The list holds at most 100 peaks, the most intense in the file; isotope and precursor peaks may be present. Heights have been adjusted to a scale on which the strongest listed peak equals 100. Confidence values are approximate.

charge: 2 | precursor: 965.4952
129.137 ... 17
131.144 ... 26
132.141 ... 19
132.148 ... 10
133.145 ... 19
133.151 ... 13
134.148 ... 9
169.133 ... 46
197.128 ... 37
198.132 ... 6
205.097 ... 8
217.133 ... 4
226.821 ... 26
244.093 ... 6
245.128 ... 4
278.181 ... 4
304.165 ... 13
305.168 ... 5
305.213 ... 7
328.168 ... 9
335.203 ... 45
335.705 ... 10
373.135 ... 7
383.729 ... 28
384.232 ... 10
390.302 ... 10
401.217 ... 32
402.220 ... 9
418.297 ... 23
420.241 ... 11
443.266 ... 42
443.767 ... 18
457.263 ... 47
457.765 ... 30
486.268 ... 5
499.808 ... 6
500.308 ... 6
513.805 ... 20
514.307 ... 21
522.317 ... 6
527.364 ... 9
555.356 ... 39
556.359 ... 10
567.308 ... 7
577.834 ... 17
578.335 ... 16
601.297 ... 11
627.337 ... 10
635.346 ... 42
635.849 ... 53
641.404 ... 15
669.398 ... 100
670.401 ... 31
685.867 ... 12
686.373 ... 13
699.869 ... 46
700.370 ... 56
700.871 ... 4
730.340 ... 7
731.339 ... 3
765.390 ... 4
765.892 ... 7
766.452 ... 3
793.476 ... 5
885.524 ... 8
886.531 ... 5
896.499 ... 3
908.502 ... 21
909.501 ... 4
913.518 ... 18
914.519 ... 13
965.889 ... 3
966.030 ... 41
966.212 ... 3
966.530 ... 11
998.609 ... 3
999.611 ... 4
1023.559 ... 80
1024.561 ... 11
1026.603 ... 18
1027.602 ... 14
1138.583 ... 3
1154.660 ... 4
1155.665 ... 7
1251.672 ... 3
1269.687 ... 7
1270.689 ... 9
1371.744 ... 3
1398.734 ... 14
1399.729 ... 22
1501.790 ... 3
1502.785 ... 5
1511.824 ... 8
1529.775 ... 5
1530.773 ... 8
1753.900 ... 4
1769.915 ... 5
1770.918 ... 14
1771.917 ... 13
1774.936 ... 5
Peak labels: reporter ion = 129.137; reporter ion = 131.144; reporter ion = 132.141; reporter ion = 132.148; reporter ion = 133.145; reporter ion = 133.151; reporter ion = 134.148; y1+ = 205.097; y2+ = 304.165; y2+ isotope = 305.168; intact tag = 305.213; int(MPV) = 328.168; int(QDE) = 373.135; a1+ = 390.302; y3+ = 401.217; y3+ isotope = 402.220; b1+ = 418.297; int(PFLQ) = 486.268; b6++ = 513.805; b6++ isotope = 514.307; a2+ = 527.364; b2+ = 555.356; b2+ isotope = 556.359; b7++ = 577.834; b7++ isotope = 578.335; int(PFLQD) = 601.297; b8++ = 635.346; b8++ isotope = 635.849; a3+ = 641.404; b3+ = 669.398; b3+ isotope = 670.401; b9++ = 699.869; b9++ isotope = 700.370; b9++ 2nd isotope = 700.871; int(PFLQDE) = 730.340; int(PFLQDE) isotope = 731.339; b10++ = 765.390; b10++ isotope = 765.892; b4+ = 766.452; a5+ = 885.524; a5+ isotope = 886.531; b5-NH3+ = 896.499; b5+ = 913.518; b5+ isotope = 914.519; a6+ = 998.609; b6+ = 1026.603; b6+ isotope = 1027.602; b7+ = 1154.660; b8-H2O+ = 1251.672; b8+ = 1269.687; b8+ isotope = 1270.689; b9+ = 1398.734; b9+ isotope = 1399.729; b10+ = 1529.775; b10+ isotope = 1530.773
Rank 1: [+304.2071]-LHNPFLQDEMPVW, almost certain, 99%
Molecular formula: C84[13C]7H133N19[15N]2O23S
Calculated mass: 1928.9779 Da
Mass error: -1.1 ppm
Bond coverage: 12 of 12
Neutral mass: 1928.976 Da

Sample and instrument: enzyme=trypsin. Tandem mass spectra were obtained on Orbitrap Fusion Lumos.